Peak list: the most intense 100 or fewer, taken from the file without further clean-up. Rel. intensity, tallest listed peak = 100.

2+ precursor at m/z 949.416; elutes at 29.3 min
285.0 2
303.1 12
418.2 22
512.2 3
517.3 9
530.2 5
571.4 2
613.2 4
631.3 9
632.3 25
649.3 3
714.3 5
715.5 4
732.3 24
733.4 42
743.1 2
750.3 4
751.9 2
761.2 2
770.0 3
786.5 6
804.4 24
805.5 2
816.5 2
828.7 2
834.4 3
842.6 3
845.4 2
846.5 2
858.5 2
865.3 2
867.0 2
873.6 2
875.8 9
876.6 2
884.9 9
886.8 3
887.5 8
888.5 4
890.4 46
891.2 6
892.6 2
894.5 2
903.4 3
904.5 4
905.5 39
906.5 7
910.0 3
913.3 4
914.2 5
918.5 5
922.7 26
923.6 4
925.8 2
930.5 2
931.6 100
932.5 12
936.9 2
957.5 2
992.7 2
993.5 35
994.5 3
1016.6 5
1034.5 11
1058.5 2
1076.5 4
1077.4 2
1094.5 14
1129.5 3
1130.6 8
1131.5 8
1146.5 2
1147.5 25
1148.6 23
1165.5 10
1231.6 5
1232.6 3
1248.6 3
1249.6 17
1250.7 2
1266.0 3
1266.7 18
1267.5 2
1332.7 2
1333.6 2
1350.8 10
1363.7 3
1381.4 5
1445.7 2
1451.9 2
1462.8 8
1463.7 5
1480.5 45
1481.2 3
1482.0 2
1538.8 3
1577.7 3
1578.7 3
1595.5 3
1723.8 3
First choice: (+42.01)-STESTTTNETATDVDQR
Probability correct: 0.99
Other candidates: none
Molecular formula: C73H120N22O37
Matched intensity: 61%
Protein: ABC transporter permease (JK351_11670, A0A8T5CD06)
Location: 2-18
Order not fixed by the main ion series: S4-T5
Explained peaks:
- y2, 303.1
- y3, 418.2
- y4, 517.3
- b5-H2O, 530.2
- b6-H2O, 631.3
- y5, 632.3
- b6, 649.3
- b7-H2O, 732.3
- y6, 733.4
- b7, 750.3
- y14²⁺, 770.0
- y7-H2O, 786.5
- y7, 804.4
- y7 M+1, 805.5
- y15²⁺, 834.4
- b8-H2O, 846.5
- y16²⁺, 884.9
- y8-H2O, 887.5
- y8-H2O M+1, 888.5
- y8, 905.5
- y8 M+1, 906.5
- b9, 993.5
- b9 M+1, 994.5
- y9-H2O, 1016.6
- y9, 1034.5
- b10-H2O, 1076.5
- b10, 1094.5
- y10-H2O, 1130.6
- y10-NH3, 1131.5
- b11-H2O, 1147.5
- y10, 1148.6
- b11, 1165.5
- y11-H2O, 1231.6
- b12-H2O, 1248.6
- y11, 1249.6
- y11 M+1, 1250.7
- b12, 1266.7
- b12 M+1, 1267.5
- y12-H2O, 1332.7
- y12, 1350.8
- b14, 1480.5
- y14, 1538.8
- b15-H2O, 1577.7
- b15-NH3, 1578.7
- b16, 1723.8

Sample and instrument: The specimen is from Haloferax volcanii. Recorded for this sample: strain: H66; genotype: wild type; material: cells; extract: cytosolic fraction; medium: Hv-Ca medium with uracil; time: exponential phase (OD650 0.6-0.74). Digested with trypsin. Setup: LTQ Orbitrap Velos, CID. Expect fragment mass errors of up to 0.5 m/z.